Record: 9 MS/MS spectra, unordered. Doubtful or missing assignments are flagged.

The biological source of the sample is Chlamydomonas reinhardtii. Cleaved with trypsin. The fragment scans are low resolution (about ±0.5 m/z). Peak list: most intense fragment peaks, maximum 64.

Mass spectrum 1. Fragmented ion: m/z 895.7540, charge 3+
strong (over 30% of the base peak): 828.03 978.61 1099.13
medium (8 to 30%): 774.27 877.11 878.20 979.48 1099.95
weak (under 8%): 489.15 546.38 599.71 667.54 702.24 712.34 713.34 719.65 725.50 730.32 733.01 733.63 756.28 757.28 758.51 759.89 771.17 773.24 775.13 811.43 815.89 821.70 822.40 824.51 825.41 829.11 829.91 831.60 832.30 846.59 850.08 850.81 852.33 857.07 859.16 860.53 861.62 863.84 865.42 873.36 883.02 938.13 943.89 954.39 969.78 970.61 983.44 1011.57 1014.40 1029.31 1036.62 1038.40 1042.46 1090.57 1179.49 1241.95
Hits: {"VGGGGGGGSGVGDGAGVGGGGGGGGSGLDSPLQGR via the M+2 peak": "tentative"}
Explained peaks: 821.70 (y20^2) | 857.07 (y21^2) | 1042.46 (b15) | 1099.13 (b16) | 828.03 (b25^2) | 1099.95 (b16+i)

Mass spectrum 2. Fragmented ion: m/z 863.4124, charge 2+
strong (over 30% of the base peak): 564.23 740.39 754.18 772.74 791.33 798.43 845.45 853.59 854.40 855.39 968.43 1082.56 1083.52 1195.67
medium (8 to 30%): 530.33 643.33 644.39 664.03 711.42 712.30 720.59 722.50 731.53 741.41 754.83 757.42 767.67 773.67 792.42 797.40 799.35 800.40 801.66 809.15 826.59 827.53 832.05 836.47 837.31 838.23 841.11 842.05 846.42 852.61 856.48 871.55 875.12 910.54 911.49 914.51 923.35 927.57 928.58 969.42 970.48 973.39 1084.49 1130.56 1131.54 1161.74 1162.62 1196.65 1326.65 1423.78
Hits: {"GEVLMLNIGSM[+15.9949]C[+57.0215]TGAR via the M+1 peak": "firm"}
Formula: C69H121N21O24S3
Explained peaks: 564.23 (y5) | 711.42 (y6) | 798.43 (y7) | 855.39 (y8) | 968.43 (y9) | 1082.56 (y10) | 1195.67 (y11) | 1326.65 (y12) | 664.03 (y12^2) | 720.59 (y13^2) | 530.33 (b5) | 643.33 (b6) | 757.42 (b7) | 927.57 (b9) | 1161.74 (b11) | 740.39 (b7-NH3) | 852.61 (b8-H2O) | 910.54 (b9-NH3) | 644.39 (b6+i) | 741.41 (b7-NH3+i) | 799.35 (y7+i) | 856.48 (y8+i) | 911.49 (b9-NH3+i) | 969.42 (y9+i) | 1083.52 (y10+i) | 1196.65 (y11+i)

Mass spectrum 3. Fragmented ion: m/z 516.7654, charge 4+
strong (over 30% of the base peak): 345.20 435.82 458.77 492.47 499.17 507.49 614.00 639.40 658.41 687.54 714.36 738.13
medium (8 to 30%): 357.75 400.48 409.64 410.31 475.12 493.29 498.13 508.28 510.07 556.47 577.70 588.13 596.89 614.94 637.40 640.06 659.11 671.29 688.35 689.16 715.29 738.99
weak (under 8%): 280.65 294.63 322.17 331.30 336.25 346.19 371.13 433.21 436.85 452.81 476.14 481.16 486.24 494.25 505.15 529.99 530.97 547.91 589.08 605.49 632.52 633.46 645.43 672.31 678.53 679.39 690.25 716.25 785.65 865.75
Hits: {"AGGEC[+57.0215]LTFDQLALQRPTGK via the M+2 peak": "firm"}
Formula: C88H144N26O29S
Explained peaks: 400.48 (y7^2) | 435.82 (y8^2) | 556.47 (y10^2) | 614.00 (y11^2) | 687.54 (y12^2) | 458.77 (y12^3) | 738.13 (y13^2) | 475.12 (b5) | 596.89 (b11^2) | 671.29 (b7-H2O) | 492.47 (y9^2 or y13^3) | 689.16 (b7 or b13^2) | 476.14 (b5+i) | 672.31 (b7-H2O+i)

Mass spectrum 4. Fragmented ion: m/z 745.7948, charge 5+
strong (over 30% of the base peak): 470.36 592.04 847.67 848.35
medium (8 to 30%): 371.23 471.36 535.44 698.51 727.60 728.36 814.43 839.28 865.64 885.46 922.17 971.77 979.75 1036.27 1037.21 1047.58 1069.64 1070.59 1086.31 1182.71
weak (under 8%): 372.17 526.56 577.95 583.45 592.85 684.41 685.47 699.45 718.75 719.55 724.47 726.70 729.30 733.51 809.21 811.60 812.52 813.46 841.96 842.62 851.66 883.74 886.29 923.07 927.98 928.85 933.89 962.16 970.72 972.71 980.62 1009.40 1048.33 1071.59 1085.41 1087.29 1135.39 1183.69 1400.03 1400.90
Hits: {"VIEQTLQEQLPDDFQTAEYLLEHGLLDLVVPR via the M+3 peak": "good"}
Formula: C168H265N41O54
Explained peaks: 371.23 (y3) | 583.45 (y5) | 698.51 (y6) | 811.60 (y7) | 883.74 (y15^2) | 847.67 (y22^3) | 885.46 (y23^3) | 684.41 (b6) | 812.52 (b7) | 1069.64 (b9) | 535.44 (b9^2) | 1182.71 (b10) | 592.04 (b10^2) | 470.36 (y4 or b4) | 372.17 (y3+i) | 699.45 (y6+i) | 1070.59 (b9+i) | 1183.69 (b10+i)

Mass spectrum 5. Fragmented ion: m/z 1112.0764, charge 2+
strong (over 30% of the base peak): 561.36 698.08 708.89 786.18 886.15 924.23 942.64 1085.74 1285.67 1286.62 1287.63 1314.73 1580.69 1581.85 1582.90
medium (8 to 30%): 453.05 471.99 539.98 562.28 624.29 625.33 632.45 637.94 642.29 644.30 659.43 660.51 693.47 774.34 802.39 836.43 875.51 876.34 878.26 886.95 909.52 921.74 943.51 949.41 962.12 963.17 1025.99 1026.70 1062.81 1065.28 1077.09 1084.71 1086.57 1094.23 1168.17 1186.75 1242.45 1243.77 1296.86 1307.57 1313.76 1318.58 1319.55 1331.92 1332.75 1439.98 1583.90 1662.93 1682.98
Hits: {"GAAGAAAATPAVAGTPAAAAAAPDTTK via the M+1 peak": "good"}
Formula: C94H156N28O34
Explained peaks: 561.36 (y5) | 632.45 (y6) | 774.34 (y8) | 1084.71 (y12) | 1242.45 (y14) | 1313.76 (y15) | 1580.69 (y18) | 642.29 (b9) | 909.52 (b12) | 624.29 (b9-H2O) | 562.28 (y5+i)

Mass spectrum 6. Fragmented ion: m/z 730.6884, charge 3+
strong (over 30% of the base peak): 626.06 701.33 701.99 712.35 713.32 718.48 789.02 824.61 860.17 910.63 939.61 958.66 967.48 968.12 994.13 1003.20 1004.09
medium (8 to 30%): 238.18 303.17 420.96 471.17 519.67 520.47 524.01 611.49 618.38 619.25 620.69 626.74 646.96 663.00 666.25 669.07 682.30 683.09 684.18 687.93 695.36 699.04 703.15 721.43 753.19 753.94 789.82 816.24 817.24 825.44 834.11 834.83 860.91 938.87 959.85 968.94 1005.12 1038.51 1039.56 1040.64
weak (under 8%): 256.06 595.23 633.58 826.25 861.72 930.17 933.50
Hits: {"SPAGGTAAAAAAAGSGSGSGGGSLDKR via the M+1 peak": "firm"}
Formula: C86H145N31O36
Explained peaks: 303.17 (y2) | 618.38 (y5) | 933.50 (y10) | 611.49 (y14^2) | 646.96 (y15^2) | 682.30 (y16^2) | 789.02 (y19^2) | 824.61 (y20^2) | 860.17 (y21^2) | 910.63 (y22^2) | 938.87 (y23^2) | 967.48 (y24^2) | 1003.20 (y25^2) | 256.06 (b3) | 471.17 (b6) | 930.17 (y23-H2O^2) | 238.18 (b3-H2O) | 595.23 (b8-H2O) | 666.25 (b9-H2O)

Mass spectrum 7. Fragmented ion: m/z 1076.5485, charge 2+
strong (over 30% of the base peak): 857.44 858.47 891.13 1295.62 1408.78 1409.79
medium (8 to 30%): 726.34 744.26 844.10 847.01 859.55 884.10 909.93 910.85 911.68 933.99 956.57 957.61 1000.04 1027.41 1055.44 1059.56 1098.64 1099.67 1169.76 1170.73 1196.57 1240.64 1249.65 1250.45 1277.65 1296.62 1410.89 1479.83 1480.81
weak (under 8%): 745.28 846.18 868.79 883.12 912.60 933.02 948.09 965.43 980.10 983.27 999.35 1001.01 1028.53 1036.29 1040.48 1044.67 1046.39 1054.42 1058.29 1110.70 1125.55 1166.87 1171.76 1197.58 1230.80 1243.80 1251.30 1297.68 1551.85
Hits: {"TDGAQEAAPAAAAAVPTLTAAQR": "good"}
Formula: C90H150N28O33
Precursor error: -4.4 ppm
Cleavage: one end was not made by the enzyme
Explained peaks: 857.44 (y8) | 956.57 (y9) | 1098.64 (y11) | 1169.76 (y12) | 1240.64 (y13) | 1408.78 (y15) | 1479.83 (y16) | 744.26 (b8) | 1054.42 (b12) | 1125.55 (b13) | 1196.57 (b14) | 1295.62 (b15) | 726.34 (b8-H2O) | 965.43 (b11-H2O) | 1277.65 (b15-H2O) | 745.28 (b8+i) | 858.47 (y8+i) | 957.61 (y9+i) | 1099.67 (y11+i) | 1170.73 (y12+i) | 1197.58 (b14+i) | 1296.62 (b15+i) | 1409.79 (y15+i) | 1480.81 (y16+i)

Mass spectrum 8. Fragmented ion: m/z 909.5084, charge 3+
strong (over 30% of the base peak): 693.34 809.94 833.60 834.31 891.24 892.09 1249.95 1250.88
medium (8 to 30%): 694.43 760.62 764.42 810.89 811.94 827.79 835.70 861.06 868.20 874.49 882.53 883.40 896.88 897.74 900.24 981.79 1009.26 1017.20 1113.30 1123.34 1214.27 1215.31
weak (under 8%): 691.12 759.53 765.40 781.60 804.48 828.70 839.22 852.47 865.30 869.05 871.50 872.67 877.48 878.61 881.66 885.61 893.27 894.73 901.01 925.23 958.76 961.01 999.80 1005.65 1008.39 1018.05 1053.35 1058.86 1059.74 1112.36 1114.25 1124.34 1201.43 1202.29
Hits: {"NLPGVEVTSVDRLNLLQLAPGGHLGR via the M+1 peak": "firm"}
Formula: C119H201N37O36
Explained peaks: 693.34 (y7) | 764.42 (y8) | 877.48 (y9) | 1005.65 (y10) | 958.76 (y18^2) | 1009.26 (y19^2) | 1058.86 (y20^2) | 1123.34 (y21^2) | 1249.95 (y24^2) | 833.60 (y24^3) | 804.48 (b15^2) | 861.06 (b16^2) | 981.79 (b18^2) | 1017.20 (b19^2) | 694.43 (y7+i) | 765.40 (y8+i)

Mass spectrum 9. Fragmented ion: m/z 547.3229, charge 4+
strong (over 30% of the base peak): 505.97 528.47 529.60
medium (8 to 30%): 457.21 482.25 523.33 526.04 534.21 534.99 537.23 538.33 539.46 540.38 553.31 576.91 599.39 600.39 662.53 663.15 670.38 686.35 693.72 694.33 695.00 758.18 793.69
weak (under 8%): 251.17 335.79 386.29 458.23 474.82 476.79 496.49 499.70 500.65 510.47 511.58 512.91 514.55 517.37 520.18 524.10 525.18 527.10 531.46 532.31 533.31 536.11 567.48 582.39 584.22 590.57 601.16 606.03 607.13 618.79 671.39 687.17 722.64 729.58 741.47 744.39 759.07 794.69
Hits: {"KAPAKAPAAAAGKPAAAAAAAAPAAK via the M+2 peak": "firm"}
Formula: C97H166N30O27
Explained peaks: 386.29 (y4) | 457.21 (y5) | 528.47 (y6) | 599.39 (y7) | 670.38 (y8) | 741.47 (y9) | 540.38 (y20^3) | 662.53 (y24^3) | 686.35 (y25^3) | 482.25 (b17^3) | 758.18 (b18^2) | 505.97 (b18^3) | 793.69 (b19^2) | 529.60 (b19^3) | 553.31 (b20^3) | 576.91 (b21^3) | 600.39 (y7+i) | 671.39 (y8+i)